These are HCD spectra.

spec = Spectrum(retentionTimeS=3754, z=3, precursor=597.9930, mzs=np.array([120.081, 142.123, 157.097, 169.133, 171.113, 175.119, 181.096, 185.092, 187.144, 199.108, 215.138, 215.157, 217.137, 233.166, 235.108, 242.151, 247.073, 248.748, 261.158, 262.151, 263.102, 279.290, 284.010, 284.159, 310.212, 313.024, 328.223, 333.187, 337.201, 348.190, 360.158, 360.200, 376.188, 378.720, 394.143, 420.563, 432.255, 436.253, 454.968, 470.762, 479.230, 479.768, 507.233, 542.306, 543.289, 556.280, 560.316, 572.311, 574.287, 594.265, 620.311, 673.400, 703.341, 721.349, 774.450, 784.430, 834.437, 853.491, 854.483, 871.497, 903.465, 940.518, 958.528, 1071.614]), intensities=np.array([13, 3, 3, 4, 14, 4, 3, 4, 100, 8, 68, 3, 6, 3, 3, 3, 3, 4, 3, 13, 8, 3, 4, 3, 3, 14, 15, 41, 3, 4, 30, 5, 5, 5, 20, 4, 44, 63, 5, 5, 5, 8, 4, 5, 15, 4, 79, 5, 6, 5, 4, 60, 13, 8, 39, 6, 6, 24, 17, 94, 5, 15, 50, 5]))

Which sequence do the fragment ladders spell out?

The neutral mass calculated from the precursor m/z 597.9930 and charge 3+ is 1790.957 Da.

y series from the C-terminal end, starting value H2O + H+ (19.018):
y1 175.119: +156.101 = R
y2 262.151: +87.032 = S
y3 333.187: +71.036 = A
y4 432.255: +99.068 = V
y5 560.316: +128.061 = Q
y6 673.400: +113.084 = L/I
y7 774.450: +101.050 = T
y8 871.497: +97.047 = P
y9 958.528: +87.031 = S
y10 1071.614: +113.086 = L/I
Going from the last y ion to the whole peptide (MH+): 720.35 = a gap, not read here

The b-ion series, read from the N-terminus, with a start of 1.007 (one proton):
b2 215.138: +214.131 = a gap consistent with L/I + T
b3 328.223: +113.085 = L/I
b5 574.287: +246.064 = a gap consistent with D + M
b6 721.349: +147.062 = F
b7 834.437: +113.088 = L/I

These steps get as far as {214.131}L{246.064}FLSPTLQVASR, leaving the gaps open. Each L may be isoleucine.

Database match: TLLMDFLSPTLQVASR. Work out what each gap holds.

The gap of 214.131 is TL, calculated 214.132.
The gap of 246.064 is MD, calculated 246.067.
Peptide mass: 1790.960 Da (calculated).

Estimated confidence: 0.99
Ion assignments: {"187.144": "a2", "871.497": "y8", "560.316": "y5", "215.138": "b2", "436.253": "y8 2+", "673.400": "y6", "958.528": "y9", "432.255": "y4", "333.187": "y3", "774.450": "y7", "360.158": "int. LMD", "853.491": "y8-H2O", "394.143": "int. MDF", "854.483": "y8-NH3", "940.518": "y9-H2O", "543.289": "y5-NH3", "328.223": "b3", "171.113": "int. VA", "703.341": "b6-H2O", "120.081": "Imm-F", "262.151": "y2", "479.768": "y9 2+", "263.102": "int. DF", "721.349": "b6", "199.108": "int. PT", "834.437": "b7", "574.287": "b5", "470.762": "y9-H2O 2+", "903.465": "b8-H2O", "542.306": "y5-H2O", "376.188": "int. DFL", "1071.614": "y10", "378.720": "y7-H2O 2+", "175.119": "y1", "185.092": "int. SP", "348.190": "int. FLS", "556.280": "b5-H2O", "157.097": "int. SP-CO", "242.151": "int. LQ", "233.166": "int. FL-CO", "337.201": "y6 2+", "235.108": "int. DF-CO", "181.096": "int. PT-H2O", "247.073": "int. MD", "310.212": "b3-H2O", "261.158": "int. FL"}